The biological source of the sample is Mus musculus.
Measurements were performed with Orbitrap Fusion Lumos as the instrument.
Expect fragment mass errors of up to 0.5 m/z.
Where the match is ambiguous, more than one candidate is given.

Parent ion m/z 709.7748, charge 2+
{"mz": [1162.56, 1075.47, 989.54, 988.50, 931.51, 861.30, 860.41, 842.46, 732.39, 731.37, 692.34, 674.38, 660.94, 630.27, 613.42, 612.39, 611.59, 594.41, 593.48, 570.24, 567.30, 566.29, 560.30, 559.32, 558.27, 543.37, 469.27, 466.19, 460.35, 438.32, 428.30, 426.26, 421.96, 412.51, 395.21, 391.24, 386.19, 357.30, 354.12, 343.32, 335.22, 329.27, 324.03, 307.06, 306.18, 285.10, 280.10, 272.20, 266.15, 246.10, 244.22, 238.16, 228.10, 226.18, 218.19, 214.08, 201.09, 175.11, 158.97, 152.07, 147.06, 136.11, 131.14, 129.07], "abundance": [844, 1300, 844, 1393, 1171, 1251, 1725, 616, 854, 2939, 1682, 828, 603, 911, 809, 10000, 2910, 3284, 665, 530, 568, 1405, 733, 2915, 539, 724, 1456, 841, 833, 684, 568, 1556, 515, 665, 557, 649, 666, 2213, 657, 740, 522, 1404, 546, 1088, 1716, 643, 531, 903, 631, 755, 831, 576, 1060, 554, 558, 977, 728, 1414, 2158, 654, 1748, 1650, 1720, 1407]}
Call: SASSGAEGDVS(ph)SER
Estimated probability: 90%
Other candidates: SASSGAEGDVSS(ph)ER (10%)
Localization is not certain.
Chemical formula: C50H84N17O29P; Precursor mass error: -0.6 ppm; Explained intensity: 33%; Cleavages seen: 5 of 13; Organism: Mus musculus; Neutral mass: 1417.535 Da; Order taken from the database: S1-A2, S4-V10, S12-E13
Assignments for the first candidate:
a2	131.14
b2	158.97
y1	175.11
a3	218.19
b3-H2O	228.10
b3	246.10
y3	391.24
y4-H3PO4	460.35
y9-H3PO4²⁺	466.19
y4	558.27
y5-H3PO4	559.32
y5-H3PO4 M+1	560.30
y6-H3PO4	674.38
y7-H3PO4	731.37
y7-H3PO4 M+1	732.39
y8-H3PO4	860.41
y9-H3PO4	931.51
y10-H3PO4	988.50
y10-H3PO4 M+1	989.54
y11-H3PO4	1075.47
y12-H3PO4	1162.56